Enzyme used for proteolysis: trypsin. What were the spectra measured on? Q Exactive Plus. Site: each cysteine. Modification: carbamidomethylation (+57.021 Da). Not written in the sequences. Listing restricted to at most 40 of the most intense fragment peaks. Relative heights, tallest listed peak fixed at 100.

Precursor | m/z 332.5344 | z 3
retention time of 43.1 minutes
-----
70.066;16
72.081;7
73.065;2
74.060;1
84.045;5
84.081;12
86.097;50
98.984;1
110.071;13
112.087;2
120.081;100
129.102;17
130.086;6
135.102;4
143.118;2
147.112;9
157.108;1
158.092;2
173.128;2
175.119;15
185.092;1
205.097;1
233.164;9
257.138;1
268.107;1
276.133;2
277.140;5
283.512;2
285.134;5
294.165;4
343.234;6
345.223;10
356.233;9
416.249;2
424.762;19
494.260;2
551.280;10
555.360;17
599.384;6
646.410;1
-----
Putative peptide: FHRPIGLR, probability 0.99
Mods: none; Monoisotopic mass: 994.5825 Da; Explained intensity: 70%; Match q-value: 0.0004; Neutral mass: 994.581 Da; Stretches of unproven order: P4-I5, G6-L7
Peak assignments:
175.12 y1
345.22 y3
555.36 y5
356.23 y6(2+)
424.76 y7(2+)
283.51 y7(3+)
285.13 b2
157.11 y1-H2O
158.09 y1-NH3
416.25 y7-NH3(2+)
257.14 a2
294.17 internal-HR
70.07 Imm-P
86.10 Imm-L/I
110.07 Imm-H
112.09 Imm-R-NH3
120.08 Imm-F